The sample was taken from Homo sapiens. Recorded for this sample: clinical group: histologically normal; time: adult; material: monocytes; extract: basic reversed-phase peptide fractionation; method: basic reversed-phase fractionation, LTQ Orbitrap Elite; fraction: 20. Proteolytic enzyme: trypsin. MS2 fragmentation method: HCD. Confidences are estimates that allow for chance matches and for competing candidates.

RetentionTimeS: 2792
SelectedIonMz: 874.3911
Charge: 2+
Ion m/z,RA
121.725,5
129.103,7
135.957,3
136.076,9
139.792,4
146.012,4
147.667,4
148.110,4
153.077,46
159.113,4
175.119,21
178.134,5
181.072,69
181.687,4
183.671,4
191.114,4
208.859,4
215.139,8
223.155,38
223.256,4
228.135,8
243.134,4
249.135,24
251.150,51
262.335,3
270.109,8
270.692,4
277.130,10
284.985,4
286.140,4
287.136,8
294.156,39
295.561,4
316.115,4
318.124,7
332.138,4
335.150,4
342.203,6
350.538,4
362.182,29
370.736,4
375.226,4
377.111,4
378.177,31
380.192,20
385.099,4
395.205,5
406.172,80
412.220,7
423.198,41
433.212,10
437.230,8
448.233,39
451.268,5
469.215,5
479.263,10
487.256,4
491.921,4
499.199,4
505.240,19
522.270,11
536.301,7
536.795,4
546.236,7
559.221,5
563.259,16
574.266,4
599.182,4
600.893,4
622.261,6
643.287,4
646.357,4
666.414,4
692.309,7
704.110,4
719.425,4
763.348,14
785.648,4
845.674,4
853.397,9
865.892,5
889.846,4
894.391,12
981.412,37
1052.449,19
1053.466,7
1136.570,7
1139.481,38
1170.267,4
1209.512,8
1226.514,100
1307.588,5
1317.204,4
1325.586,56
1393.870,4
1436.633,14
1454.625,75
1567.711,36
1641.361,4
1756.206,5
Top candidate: [Carbamyl]-HLEVSSASMAEDLC[Carbamidomethyl]R (confident, 99%)
Calculated mass: 1746.7665 Da | Error: +0.6 ppm | From protein: GRIP1-associated protein 1 (GRIPAP1, Q4V328) | Species: Homo sapiens | Neutral mass: 1746.768 Da | Order taken from the database: S8-A10
Ions assigned: 1226.514 = y11; 1454.625 = y13; 181.072 = b1; 1325.586 = y12; 153.077 = a1; 423.198 = b3; 294.156 = b2; 448.233 = y3; 1139.481 = y10; 981.412 = y8; 1567.711 = y14; 175.119 = y1; 1052.449 = y9; 563.259 = y4; 522.270 = b4; 215.139 = int(LE-CO); 318.124 = y2-NH3; 692.309 = y5; 546.236 = y4-NH3; 342.203 = int(LEV); 395.205 = a3; 243.134 = int(LE); 316.115 = int(AED); 335.150 = y2